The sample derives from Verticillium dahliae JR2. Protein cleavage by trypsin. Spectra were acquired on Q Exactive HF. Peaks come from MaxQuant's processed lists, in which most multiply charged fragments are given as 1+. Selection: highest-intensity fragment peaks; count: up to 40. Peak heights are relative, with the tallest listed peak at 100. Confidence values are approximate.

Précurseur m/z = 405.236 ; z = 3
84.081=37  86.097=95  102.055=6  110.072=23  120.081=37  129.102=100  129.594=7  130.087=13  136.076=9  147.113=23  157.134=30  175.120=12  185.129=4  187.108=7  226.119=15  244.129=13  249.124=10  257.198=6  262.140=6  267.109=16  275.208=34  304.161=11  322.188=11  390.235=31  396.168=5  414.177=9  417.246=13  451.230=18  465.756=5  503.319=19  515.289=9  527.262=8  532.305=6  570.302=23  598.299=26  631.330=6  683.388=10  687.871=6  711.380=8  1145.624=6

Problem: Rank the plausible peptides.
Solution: AIHEFLIDKK (almost certain)

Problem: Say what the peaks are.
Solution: y1 = 147.113 | y2 = 275.208 | y3 = 390.235 | y4 = 503.319 | y8++ = 515.289 | b2 = 185.129 | b3 = 322.188 | b4 = 451.230 | b4++ = 226.119 | b5 = 598.299 | b6 = 711.380 | y1-H2O = 129.102 | y1-NH3 = 130.087 | y2-H2O = 257.198 | y2-NH3++ = 129.594 | y3-NH3++ = 187.108 | a2 = 157.134 | a5 = 570.302 | a6 = 683.388 | int. DK = 244.129 | int. HE = 267.109 | int. HEF-H2O = 396.168 | int. HEF = 414.177 | int. IHEF = 527.262 | imm. K-NH3 = 84.081 | imm. L/I = 86.097 | imm. E = 102.055 | imm. H = 110.072 | imm. F = 120.081

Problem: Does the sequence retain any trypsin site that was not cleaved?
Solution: Yes, 1: after K9.

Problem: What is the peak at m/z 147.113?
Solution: Peak m/z 147.113 -> y1: the last residue (K), charge 1+.

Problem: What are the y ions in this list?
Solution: y1, y2, y3, y4 and y8.